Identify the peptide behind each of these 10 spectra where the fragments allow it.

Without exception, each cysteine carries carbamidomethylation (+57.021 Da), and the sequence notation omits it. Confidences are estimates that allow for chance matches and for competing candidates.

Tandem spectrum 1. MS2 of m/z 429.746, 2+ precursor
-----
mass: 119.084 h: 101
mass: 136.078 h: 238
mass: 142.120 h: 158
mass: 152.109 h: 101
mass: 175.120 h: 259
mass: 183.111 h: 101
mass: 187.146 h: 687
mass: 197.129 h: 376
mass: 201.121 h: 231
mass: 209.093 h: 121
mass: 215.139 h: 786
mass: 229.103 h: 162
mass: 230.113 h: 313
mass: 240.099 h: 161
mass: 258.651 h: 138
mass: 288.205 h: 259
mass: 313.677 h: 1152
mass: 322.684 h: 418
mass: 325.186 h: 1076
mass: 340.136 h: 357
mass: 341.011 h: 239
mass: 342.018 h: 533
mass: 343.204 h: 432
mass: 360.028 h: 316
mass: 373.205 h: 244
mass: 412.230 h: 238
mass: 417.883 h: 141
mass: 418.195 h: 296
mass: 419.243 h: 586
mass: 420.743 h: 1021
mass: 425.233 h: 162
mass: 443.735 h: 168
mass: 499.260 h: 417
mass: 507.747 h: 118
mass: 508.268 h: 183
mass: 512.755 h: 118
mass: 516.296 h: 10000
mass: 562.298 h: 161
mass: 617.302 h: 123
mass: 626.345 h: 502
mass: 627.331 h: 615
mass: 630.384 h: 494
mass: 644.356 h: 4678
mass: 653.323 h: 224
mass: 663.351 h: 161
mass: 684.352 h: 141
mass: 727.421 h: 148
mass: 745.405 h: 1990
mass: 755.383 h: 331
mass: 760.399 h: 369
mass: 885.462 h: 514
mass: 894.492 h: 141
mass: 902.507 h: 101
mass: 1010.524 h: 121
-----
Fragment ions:
175.120 → y1
288.205 → y2
419.243 → y3
516.296 → y4
258.651 → y4²⁺
644.356 → y5
322.684 → y5²⁺
745.405 → y6
373.205 → y6²⁺
215.139 → b2
343.204 → b3
499.260 → y4-NH3
627.331 → y5-NH3
197.129 → b2-H2O
325.186 → b3-H2O
187.146 → a2
420.743 → p-H2O²⁺
229.103 → internal PM
230.113 → internal TQ
Likeliest peptide: LTQPMIR
Reliability: very strong, 99%
Modified residues: none
Theoretical neutral mass: 857.4793 Da
Bonds covered: 6 of 6

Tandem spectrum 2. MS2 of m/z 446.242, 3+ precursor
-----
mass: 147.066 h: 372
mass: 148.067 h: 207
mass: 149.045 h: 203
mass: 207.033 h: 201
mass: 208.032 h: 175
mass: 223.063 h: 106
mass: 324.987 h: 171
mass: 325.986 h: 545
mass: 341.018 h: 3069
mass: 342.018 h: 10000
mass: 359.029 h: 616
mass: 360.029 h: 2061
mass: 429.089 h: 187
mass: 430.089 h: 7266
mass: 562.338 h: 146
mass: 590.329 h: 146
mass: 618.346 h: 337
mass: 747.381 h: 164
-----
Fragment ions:
618.346 → y6
747.381 → y7
590.329 → b6
562.338 → a6
Likeliest peptide: FKASGVEGTDVVK
Reliability: weak, 60%
Next best: none of these (weak, 40%)

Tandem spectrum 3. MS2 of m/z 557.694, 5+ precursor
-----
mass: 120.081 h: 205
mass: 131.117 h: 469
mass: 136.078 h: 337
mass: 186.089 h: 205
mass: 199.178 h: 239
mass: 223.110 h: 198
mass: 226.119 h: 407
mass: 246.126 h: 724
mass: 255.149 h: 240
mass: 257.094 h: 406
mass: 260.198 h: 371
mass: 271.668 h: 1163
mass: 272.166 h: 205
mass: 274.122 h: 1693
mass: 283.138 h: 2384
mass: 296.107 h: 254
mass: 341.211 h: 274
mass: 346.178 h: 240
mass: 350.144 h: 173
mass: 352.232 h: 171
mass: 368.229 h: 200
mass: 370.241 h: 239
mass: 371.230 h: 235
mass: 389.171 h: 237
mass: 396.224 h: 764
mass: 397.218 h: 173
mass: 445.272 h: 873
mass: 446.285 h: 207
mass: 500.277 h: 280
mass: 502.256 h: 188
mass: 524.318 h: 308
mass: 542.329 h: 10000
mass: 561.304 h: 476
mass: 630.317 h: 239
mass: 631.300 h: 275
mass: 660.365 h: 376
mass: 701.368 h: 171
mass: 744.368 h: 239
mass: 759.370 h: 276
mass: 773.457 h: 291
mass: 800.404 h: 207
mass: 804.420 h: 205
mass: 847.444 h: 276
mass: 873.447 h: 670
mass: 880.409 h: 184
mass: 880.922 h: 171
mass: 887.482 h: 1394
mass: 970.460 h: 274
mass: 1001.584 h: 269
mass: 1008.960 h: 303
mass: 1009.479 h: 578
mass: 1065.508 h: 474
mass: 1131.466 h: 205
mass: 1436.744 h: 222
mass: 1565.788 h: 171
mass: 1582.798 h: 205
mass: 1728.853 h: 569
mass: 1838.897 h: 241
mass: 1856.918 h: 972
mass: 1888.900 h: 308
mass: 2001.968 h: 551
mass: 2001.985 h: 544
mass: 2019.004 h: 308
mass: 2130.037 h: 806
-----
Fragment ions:
260.198 → y2
445.272 → y4
542.329 → y5
271.668 → y5²⁺
274.122 → b2
2001.968 → b16
2130.037 → b17
1065.508 → b17²⁺
371.230 → y3-NH3
246.126 → a2
186.089 → internal GQ
226.119 → internal PQ
283.138 → internal PGQ
350.144 → internal PDH
396.224 → internal QLPG
759.370 → internal PQYLEQ
136.078 → Imm-Y
Likeliest peptide: LCYSPDHEKLKPQYLEQLPGQLK
Reliability: strong, 90%
Modified residues: only the fixed ones
Theoretical neutral mass: 2783.4316 Da
Bonds covered: 6 of 22

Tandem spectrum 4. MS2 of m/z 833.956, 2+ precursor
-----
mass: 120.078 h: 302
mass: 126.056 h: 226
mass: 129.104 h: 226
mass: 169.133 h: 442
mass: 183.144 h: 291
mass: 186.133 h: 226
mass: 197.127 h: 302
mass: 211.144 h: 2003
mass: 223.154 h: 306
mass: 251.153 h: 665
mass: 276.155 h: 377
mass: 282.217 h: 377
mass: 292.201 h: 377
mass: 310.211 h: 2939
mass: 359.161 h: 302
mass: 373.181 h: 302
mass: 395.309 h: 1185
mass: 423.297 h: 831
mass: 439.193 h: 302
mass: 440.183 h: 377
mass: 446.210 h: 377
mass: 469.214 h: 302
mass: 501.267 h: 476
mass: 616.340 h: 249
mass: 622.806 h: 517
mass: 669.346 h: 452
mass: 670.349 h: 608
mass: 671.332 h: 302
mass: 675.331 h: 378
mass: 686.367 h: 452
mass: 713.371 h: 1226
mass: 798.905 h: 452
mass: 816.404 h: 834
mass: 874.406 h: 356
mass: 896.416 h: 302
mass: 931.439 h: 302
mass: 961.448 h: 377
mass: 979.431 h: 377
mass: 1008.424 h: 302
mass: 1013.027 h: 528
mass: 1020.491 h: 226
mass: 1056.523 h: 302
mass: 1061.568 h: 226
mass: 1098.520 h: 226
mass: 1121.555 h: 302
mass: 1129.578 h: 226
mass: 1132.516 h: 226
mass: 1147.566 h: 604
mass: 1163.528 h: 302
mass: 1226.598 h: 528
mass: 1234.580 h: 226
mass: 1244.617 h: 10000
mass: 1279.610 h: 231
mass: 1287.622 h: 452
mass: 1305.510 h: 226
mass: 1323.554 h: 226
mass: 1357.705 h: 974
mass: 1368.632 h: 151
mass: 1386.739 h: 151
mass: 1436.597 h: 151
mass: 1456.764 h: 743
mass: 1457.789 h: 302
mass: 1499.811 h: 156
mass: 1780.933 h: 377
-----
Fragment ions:
675.331 → y5
1147.566 → y10
1244.617 → y11
622.806 → y11²⁺
1357.705 → y12
1456.764 → y13
211.144 → b2
310.211 → b3
423.297 → b4
129.104 → y1-H2O
1226.598 → y11-H2O
670.349 → y12-H2O²⁺
292.201 → b3-H2O
282.217 → a3
169.133 → internal PV-CO
197.127 → internal PV
Likeliest peptide: LPVIPGSNTLYYTTK
Reliability: strong, 90%
Modified residues: none
Theoretical neutral mass: 1665.8978 Da
Bonds covered: 5 of 14

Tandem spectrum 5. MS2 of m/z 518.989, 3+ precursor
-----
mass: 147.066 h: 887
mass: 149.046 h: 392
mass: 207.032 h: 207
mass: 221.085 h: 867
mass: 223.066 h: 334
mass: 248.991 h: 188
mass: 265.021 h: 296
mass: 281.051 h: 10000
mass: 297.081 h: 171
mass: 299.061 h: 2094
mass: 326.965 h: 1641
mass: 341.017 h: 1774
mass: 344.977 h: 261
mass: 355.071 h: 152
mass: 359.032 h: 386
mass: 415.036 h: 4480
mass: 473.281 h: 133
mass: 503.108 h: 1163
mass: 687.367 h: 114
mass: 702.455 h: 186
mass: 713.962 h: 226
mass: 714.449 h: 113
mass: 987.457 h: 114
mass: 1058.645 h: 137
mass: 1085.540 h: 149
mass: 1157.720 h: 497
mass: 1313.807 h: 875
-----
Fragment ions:
473.281 → y7²⁺
1058.645 → y8
1157.720 → y9
1313.807 → y11
713.962 → y12²⁺
Likeliest peptide: GAIGVVLLQYPIRR
Reliability: strong, 90%
Modified residues: none
Theoretical neutral mass: 1553.9406 Da
Bonds covered: 5 of 13
Species: Sus scrofa

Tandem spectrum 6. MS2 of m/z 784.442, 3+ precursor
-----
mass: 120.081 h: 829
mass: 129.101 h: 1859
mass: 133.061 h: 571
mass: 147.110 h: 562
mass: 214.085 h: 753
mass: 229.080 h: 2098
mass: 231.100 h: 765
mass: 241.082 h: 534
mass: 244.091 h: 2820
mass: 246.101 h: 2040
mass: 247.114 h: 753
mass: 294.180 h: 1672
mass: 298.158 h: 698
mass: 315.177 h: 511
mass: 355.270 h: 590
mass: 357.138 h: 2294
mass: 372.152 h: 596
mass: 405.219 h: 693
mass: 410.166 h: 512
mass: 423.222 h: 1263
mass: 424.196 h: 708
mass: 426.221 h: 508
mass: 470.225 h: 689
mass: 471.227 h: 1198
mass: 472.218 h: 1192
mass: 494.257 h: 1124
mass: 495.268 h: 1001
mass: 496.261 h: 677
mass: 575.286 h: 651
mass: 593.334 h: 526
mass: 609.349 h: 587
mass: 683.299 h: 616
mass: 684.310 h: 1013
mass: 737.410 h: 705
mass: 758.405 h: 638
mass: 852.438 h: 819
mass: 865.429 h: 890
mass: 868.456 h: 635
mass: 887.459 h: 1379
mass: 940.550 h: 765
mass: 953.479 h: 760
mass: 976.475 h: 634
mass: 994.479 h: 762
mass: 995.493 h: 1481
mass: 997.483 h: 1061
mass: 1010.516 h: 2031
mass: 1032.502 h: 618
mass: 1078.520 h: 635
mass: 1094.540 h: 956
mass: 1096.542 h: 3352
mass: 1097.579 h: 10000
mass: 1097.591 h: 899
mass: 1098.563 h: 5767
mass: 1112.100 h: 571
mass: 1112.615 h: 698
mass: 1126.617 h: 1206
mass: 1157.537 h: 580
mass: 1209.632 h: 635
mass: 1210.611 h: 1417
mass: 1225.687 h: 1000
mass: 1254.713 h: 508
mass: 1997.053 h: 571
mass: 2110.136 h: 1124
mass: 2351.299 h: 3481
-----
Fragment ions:
758.405 → y6
887.459 → y7
1097.591 → y9
1225.687 → y10
1997.053 → y16
2110.136 → y17
1112.100 → y18²⁺
355.270 → b3
940.550 → b8
1126.617 → b9
1254.713 → b10
2351.299 → p
Likeliest peptide: KLITINQEWKPIEELQNVR
Reliability: strong, 90%
Modified residues: none
Theoretical neutral mass: 2350.3009 Da
Bonds covered: 8 of 18

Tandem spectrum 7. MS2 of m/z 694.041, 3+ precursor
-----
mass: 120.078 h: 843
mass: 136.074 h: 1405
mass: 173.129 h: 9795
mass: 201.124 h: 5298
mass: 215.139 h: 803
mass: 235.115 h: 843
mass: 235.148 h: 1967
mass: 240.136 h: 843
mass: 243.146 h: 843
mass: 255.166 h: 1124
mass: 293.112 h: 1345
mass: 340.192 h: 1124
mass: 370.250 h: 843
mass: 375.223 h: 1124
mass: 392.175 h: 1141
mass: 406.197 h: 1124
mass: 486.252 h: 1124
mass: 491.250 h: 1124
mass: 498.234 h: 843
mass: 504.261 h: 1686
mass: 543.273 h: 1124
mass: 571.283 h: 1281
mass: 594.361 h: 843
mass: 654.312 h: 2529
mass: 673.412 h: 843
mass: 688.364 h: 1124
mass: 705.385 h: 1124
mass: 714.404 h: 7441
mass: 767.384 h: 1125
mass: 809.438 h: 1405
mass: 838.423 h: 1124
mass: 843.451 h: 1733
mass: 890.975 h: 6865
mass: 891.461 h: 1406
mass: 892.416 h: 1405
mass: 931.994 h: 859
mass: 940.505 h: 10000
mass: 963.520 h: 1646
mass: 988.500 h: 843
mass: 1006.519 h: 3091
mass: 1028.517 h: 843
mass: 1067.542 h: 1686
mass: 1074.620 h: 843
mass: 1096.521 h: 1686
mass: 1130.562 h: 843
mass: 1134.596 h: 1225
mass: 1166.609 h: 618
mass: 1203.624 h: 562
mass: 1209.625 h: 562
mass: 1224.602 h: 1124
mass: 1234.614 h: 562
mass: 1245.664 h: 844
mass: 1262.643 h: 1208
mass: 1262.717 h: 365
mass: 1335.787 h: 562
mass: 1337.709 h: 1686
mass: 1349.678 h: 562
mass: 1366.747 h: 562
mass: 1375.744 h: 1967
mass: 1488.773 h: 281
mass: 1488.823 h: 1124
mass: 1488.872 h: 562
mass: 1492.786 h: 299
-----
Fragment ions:
375.223 → y3
504.261 → y4
714.404 → y6
843.451 → y7
1006.519 → y8
1134.596 → y9
1262.643 → y10
1375.744 → y11
688.364 → y11²⁺
1488.823 → y12
809.438 → y13²⁺
890.975 → y14²⁺
940.505 → y15²⁺
201.124 → b2
705.385 → b6
1074.620 → b9
1366.747 → b11
486.252 → y4-H2O
988.500 → y8-H2O
931.994 → y15-NH3²⁺
1349.678 → b11-NH3
173.129 → a2
293.112 → internal YE
406.197 → internal YEI
136.074 → Imm-Y
Likeliest peptide: SIVYEIIQKYEPIEEVK
Reliability: strong, 90%
Modified residues: none
Theoretical neutral mass: 2079.1140 Da
Bonds covered: 12 of 16

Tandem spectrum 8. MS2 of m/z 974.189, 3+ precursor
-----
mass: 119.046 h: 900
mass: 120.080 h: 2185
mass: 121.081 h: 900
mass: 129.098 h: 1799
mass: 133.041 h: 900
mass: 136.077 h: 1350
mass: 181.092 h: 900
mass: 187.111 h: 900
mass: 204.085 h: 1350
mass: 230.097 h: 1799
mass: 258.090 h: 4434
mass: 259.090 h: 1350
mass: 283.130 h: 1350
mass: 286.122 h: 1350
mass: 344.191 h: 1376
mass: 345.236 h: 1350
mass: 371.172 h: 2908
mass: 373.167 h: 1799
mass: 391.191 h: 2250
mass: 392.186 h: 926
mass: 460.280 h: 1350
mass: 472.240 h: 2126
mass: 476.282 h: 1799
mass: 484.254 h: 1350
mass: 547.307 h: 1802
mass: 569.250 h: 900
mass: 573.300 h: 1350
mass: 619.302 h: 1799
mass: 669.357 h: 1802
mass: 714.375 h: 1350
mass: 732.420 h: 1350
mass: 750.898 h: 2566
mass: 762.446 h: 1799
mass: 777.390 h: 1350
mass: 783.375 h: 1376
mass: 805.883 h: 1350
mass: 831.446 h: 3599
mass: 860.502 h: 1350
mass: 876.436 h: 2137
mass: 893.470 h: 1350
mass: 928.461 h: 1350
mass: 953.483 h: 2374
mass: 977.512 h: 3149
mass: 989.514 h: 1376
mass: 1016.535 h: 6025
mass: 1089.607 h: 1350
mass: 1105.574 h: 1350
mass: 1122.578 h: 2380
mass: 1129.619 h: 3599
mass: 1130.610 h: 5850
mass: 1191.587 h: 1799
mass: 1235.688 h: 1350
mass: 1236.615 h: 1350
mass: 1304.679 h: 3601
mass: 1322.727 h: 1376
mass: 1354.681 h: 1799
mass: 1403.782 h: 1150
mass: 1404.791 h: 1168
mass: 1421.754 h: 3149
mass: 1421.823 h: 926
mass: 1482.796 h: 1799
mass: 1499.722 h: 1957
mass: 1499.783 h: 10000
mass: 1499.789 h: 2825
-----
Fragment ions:
460.280 → y4
547.307 → y5
831.446 → y8
1016.535 → y10
1129.619 → y11
1499.789 → y14
391.191 → b4
876.436 → b8
1122.578 → b10
1235.688 → b11
1421.754 → b13
1105.574 → b10-NH3
1304.679 → b12-H2O
1403.782 → b13-H2O
750.898 → b14-H2O²⁺
371.172 → internal PCI
472.240 → internal KEDV
484.254 → internal PCIL
120.080 → Imm-F
136.077 → Imm-Y
1404.791 → b13-H2O isotope
Likeliest peptide: GLYGIKEDVFLSVPCILGQNGISDVVK
Reliability: strong, 90%
Modified residues: only the fixed ones
Theoretical neutral mass: 2919.5416 Da
Bonds covered: 10 of 26

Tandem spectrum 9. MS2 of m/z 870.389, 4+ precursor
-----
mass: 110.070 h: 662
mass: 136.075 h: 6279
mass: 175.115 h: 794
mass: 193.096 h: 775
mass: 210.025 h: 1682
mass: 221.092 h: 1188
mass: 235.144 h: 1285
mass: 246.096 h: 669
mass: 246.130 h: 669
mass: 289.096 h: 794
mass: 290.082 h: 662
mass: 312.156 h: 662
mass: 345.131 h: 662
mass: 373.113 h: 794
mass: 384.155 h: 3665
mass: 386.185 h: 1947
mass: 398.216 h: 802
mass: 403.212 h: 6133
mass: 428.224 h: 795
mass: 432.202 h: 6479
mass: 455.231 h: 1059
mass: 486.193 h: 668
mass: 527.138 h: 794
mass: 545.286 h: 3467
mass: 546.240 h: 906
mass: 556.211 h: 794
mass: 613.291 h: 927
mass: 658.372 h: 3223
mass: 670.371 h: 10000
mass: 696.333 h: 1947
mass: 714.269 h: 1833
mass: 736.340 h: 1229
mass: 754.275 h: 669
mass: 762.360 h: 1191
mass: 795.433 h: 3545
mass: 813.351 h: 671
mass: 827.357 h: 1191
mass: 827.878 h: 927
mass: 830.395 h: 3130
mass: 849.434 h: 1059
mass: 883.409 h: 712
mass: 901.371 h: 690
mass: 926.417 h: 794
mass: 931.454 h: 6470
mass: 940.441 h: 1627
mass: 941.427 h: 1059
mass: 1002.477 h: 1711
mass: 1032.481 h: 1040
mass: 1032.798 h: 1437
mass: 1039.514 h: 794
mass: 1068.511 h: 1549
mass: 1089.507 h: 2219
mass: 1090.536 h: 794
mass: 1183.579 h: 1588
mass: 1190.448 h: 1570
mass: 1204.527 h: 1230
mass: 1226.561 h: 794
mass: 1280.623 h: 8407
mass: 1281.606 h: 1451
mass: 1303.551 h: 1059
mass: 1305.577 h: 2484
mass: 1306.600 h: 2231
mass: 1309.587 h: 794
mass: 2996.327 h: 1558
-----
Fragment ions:
432.202 → y3
545.286 → y4
658.372 → y5
795.433 → y6
398.216 → y6²⁺
1183.579 → y9
1280.623 → y10
762.360 → y12²⁺
827.878 → y13²⁺
2996.327 → y25
1032.481 → y26³⁺
221.092 → b2
384.155 → b3
1309.587 → b12
696.333 → y11-NH3²⁺
193.096 → a2
736.340 → internal PDCIHL
110.070 → Imm-H
136.075 → Imm-Y
Likeliest peptide: YGYVGTSSEHDLLQCNMDQPDCIHLLPCR
Reliability: strong, 90%
Modified residues: only the fixed ones
Theoretical neutral mass: 3477.5210 Da
Bonds covered: 12 of 28

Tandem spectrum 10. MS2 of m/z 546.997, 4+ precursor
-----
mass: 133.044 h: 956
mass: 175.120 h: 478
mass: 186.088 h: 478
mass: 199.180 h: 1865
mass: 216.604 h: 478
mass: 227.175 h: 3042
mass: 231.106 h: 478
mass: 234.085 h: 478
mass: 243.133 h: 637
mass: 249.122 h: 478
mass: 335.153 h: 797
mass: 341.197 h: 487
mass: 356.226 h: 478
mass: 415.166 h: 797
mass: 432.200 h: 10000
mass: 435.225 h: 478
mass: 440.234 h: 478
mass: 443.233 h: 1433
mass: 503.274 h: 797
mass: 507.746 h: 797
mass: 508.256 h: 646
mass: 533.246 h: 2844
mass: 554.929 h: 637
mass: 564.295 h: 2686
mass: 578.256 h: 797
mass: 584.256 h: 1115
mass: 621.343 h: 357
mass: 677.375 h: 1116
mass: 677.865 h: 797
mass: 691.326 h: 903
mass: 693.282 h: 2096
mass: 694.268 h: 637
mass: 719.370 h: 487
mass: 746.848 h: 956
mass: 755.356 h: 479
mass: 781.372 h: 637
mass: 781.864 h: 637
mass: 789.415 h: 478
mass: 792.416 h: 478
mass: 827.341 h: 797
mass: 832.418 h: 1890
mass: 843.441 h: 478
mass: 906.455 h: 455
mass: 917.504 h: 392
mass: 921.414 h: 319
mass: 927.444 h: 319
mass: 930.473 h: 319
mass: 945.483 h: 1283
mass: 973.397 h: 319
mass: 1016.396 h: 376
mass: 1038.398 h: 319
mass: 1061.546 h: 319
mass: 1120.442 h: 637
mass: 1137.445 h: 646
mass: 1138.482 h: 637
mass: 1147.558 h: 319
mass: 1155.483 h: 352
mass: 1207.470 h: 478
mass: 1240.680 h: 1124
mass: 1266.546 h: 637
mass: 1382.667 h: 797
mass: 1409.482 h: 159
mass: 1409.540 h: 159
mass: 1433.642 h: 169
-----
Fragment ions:
175.120 → y1
335.153 → y2
432.200 → y3
216.604 → y3²⁺
533.246 → y4
693.282 → y5
1038.398 → y8
227.175 → b2
1147.558 → b9
746.848 → b12²⁺
199.180 → a2
133.044 → Imm-C(cam)
Likeliest peptide: LIEFYKHESCGQCTPCR
Reliability: strong, 90%
Modified residues: only the fixed ones
Theoretical neutral mass: 2183.9551 Da
Bonds covered: 7 of 16

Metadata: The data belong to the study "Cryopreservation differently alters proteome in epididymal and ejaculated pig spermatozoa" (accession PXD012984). The sample material stems from Sus scrofa domesticus. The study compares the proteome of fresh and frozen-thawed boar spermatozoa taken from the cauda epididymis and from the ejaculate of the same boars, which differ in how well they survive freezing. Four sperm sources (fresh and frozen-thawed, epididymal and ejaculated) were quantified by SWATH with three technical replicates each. The sample: material: spermatozoa. Proteins were digested with trypsin. Instrument = TripleTOF 5600.